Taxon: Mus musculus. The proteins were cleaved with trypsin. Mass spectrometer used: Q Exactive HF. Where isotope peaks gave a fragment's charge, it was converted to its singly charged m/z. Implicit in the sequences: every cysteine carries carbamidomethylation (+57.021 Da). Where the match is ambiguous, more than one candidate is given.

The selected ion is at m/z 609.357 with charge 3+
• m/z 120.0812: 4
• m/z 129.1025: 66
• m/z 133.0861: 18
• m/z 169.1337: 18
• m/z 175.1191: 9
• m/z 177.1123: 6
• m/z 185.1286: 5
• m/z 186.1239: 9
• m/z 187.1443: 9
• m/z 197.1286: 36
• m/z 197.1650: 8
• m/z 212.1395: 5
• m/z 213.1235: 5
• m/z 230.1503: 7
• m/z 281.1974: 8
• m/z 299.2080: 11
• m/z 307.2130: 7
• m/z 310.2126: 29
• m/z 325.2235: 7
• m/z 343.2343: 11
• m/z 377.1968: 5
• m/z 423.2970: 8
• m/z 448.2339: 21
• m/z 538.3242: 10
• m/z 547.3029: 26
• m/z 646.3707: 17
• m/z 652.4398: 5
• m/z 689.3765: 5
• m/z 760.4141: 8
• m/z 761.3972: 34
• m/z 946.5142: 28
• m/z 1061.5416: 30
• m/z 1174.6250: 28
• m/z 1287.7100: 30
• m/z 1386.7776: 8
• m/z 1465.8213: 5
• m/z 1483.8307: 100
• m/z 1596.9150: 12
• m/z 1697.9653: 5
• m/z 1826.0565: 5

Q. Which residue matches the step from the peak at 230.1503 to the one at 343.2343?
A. A difference of 113.0840 is observed; it matches leucine or isoleucine (L/I), residue mass 113.0841.

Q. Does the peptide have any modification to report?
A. No reportable modification.

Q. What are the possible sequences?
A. KTIPVILDGKDVVAMAR [0.99]

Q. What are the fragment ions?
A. 169.1337 [int. PV-CO]; 175.1191 [y1]; 186.1239 [int. GK]; 197.1286 [int. PV]; 212.1395 [b2-H2O]; 213.1235 [b2-NH3]; 230.1503 [b2]; 310.2126 [int. IPV]; 325.2235 [b3-H2O]; 343.2343 [b3]; 377.1968 [y3]; 423.2970 [int. IPVI]; 448.2339 [y4]; 538.3242 [int. PVILD]; 547.3029 [y5]; 646.3707 [y6]; 652.4398 [b6]; 761.3972 [y7]; 946.5142 [y9]; 1061.5416 [y10]; 1174.6250 [y11]; 1287.7100 [y12]; 1386.7776 [y13]; 1465.8213 [y14-H2O]; 1483.8307 [y14]; 1596.9150 [y15]; 1697.9653 [y16]; 1826.0565 [parent]

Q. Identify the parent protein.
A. ATP-dependent RNA helicase DDX54 (Ddx54, Q8K4L0), residues 124 to 140.